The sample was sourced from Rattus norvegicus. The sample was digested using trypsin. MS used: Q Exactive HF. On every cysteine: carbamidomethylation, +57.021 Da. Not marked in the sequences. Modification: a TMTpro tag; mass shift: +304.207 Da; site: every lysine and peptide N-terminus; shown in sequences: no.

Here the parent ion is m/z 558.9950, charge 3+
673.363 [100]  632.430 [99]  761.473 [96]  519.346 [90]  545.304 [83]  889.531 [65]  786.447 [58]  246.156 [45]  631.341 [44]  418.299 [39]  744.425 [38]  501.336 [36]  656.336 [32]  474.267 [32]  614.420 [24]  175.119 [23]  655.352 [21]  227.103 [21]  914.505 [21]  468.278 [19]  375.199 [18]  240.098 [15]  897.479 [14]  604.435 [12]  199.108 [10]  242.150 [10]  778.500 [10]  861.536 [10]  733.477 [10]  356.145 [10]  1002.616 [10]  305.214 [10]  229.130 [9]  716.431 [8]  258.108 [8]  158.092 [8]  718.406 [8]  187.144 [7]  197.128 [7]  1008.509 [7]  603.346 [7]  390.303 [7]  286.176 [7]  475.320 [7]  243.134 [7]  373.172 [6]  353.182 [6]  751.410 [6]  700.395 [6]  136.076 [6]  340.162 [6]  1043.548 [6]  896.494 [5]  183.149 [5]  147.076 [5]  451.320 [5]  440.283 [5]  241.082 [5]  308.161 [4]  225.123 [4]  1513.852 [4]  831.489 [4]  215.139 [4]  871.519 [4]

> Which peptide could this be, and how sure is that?
LTLEQLQAVEAR
How sure: confident, 99%

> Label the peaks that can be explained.
175.119 = y1 | 246.156 = y2 | 375.199 = y3 | 474.267 = y4 | 545.304 = y5 | 673.363 = y6 | 786.447 = y7 | 914.505 = y8 | 1043.548 = y9 | 418.299 = b1 | 519.346 = b2 | 632.430 = b3 | 761.473 = b4 | 889.531 = b5 | 1002.616 = b6 | 158.092 = y1-NH3 | 229.130 = y2-NH3 | 655.352 = y6-H2O | 656.336 = y6-NH3 | 896.494 = y8-H2O | 897.479 = y8-NH3 | 501.336 = b2-H2O | 614.420 = b3-H2O | 871.519 = b5-H2O | 390.303 = a1 | 604.435 = a3 | 733.477 = a4 | 861.536 = a5 | 187.144 = int TL-CO | 197.128 = int TL-H2O | 215.139 = int TL | 225.123 = int LE-H2O | 240.098 = int EQ-H2O | 242.150 = int QL | 243.134 = int LE | 258.108 = int EQ | 305.214 = tag ion